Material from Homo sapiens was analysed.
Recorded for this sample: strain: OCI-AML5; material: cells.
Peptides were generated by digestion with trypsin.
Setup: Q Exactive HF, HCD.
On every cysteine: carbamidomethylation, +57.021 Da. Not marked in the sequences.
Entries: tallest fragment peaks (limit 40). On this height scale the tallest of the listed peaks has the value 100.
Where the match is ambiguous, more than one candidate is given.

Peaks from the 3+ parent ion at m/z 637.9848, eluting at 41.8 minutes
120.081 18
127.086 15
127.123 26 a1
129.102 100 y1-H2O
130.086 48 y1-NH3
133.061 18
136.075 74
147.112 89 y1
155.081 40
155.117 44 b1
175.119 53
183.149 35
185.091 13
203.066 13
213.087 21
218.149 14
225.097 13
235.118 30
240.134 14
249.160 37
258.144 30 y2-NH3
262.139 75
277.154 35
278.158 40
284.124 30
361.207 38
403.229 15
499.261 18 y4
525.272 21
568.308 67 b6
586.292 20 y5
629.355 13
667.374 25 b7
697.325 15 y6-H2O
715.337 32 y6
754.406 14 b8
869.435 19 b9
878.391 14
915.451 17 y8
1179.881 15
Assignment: [+26.0157]-KALGGDVSDQSLESHSQK [0.80]; else something unlisted [0.20]
Measured neutral mass: 1910.933 Da